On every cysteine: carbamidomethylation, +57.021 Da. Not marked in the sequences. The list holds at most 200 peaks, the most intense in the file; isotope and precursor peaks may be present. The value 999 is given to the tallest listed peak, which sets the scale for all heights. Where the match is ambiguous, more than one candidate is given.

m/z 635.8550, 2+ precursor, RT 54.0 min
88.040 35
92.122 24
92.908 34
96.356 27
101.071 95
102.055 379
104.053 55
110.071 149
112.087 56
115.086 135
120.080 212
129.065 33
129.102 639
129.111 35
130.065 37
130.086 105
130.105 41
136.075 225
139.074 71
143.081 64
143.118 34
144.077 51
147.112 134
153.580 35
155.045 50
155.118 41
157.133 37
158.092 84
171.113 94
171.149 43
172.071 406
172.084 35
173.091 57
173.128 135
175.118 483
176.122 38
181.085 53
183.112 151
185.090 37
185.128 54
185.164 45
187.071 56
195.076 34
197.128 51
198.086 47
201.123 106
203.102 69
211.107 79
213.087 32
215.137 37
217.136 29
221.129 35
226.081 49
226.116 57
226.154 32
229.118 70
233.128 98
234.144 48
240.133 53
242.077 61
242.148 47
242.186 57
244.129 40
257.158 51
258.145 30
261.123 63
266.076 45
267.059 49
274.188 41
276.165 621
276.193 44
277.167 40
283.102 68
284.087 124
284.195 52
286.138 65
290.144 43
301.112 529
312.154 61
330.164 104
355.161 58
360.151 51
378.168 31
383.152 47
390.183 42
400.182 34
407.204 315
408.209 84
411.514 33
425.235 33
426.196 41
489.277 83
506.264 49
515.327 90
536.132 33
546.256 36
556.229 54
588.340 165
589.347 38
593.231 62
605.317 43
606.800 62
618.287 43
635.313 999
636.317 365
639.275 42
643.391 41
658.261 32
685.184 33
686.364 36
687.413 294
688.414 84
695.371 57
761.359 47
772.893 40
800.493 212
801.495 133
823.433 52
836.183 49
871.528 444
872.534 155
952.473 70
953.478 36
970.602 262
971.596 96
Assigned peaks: immonium E = 102.055; immonium R-17 = 112.087; immonium R = 129.111; a2 = 144.077; b2-17 = 155.045; y1-17 = 158.092; b2 = 172.071; y1 = 175.118; y1 M+1 = 176.122; y2-17 = 257.158; y2 = 274.188; b3-18 = 283.102; b3-17 = 284.087; int. VAL = 284.195; int. GEV = 286.138; b3 = 301.112; b4-17 = 383.152; b4 = 400.182; y4 = 489.277; y5 = 588.340; y5 M+1 = 589.347; y6 = 687.413; y6 M+1 = 688.414; y7 = 800.493; y7 M+1 = 801.495; y8 = 871.528; y8 M+1 = 872.534; y9 = 970.602
Interpretation: NGEVALVVNTVR
P(correct): 0.99
Modified residues: none
Calculated monoisotopic mass: 1269.7041 Da
Precursor error: -6.8 ppm
Matched intensity: 35%
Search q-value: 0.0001
Protein: Carbamoyl phosphate synthase large chain (carB, A0A0K2GFT3)
Protein positions: 1017-1028
Organism: Nitrospira moscoviensis

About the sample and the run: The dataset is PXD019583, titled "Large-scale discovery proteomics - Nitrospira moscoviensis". Species: Nitrospira moscoviensis. Sample details: run type: fraction series; strain: M-1; genome: NZ_CP011801.1; material: cells; medium: NOB mineral salts medium with nitrite; setting: membrane bioreactor, steady state; extract: soluble protein fraction, high pH reversed-phase fractionated; fraction: high pH fraction 4. The sample was digested using trypsin. Recorded on Q Exactive.